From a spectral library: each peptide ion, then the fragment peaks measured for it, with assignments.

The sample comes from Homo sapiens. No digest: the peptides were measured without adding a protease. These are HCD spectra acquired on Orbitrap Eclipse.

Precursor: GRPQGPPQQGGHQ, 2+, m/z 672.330
127.085  13 <internal GP-CO>
136.075  22
147.076  22 <y1+>
155.082  17 <internal GP>
156.076  26
167.092  18
181.539  12
181.570  23
184.105  12
187.142  23
195.085  35
197.102  71 <b2-NH3+>
214.087  14
214.130  58 <b2+>
215.137  12
226.117  23 <internal PQ>
231.096  17
235.117  16
239.114  28
249.098  25
252.107  19 <internal GGH>
284.135  59 <y2+>
285.128  18
328.121  13
335.148  23
341.150  18 <y3+>
363.163  17
398.180  34 <y4+>
428.853  13
439.244  21 <b4+>
442.151  24
443.204  14
468.263  16
496.263  40 <b5+>
508.238  17
509.224  33
566.234  17
576.786  18
577.282  23
585.308  51
585.796  41
592.270  15
599.297  72 <b12++>
608.310  46
650.843  19
655.307  18
663.317  50 <precursor-H2O++>
663.823  91 <precursor-NH3++>
790.427  42 <a8+>
818.435  36 <b8+>
819.416  21
848.399  37 <y8+>
905.420  22 <y9+>
918.479  31
946.475  48 <b9+>
947.507  25
1003.509  38 <b10+>
1004.491  22
1016.520  20
1032.535  76 <a11+>
1060.532  100 <b11+>
1130.538  48 <y11+>
1131.555  26
1197.586  19 <b12+>
How sure: confident, 99%